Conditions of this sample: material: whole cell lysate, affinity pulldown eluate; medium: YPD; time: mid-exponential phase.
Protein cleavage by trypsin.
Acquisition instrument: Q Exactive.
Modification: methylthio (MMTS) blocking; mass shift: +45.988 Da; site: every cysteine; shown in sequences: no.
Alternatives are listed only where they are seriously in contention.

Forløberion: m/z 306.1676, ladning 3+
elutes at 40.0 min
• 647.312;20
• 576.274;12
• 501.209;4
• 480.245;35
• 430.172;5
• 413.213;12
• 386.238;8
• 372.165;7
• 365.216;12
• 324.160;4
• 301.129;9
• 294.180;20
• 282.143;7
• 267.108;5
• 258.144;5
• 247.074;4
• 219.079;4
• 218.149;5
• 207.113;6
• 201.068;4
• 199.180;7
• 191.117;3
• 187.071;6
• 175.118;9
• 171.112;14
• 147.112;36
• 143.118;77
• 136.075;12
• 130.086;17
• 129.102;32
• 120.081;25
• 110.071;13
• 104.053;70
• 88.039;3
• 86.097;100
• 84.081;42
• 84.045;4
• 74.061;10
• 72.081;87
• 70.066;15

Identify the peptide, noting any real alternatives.
GLVAYHQ(+0.98)K
Posterior probability: 0.98

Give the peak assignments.
86.097 = L/I immonium; 72.081 = V immonium; 143.118 = a2+; 84.081 = K-NH3 immonium; 147.112 = y1+; 129.102 = y1-H2O+; 647.312 = y5+; 130.086 = y1-NH3+; 171.112 = b2+; 110.071 = H immonium; 576.274 = y4+; 136.075 = Y immonium; 413.213 = y3+; 74.061 = y1++; 301.129 = int(YH); 372.165 = int(AYH); 207.113 = y3++; 267.108 = int(HQ(+0.98)); 258.144 = y2-H2O+; 430.172 = int(YHQ(+0.98)); 501.209 = int(AYHQ(+0.98)); 324.160 = y5++

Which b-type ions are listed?
b2.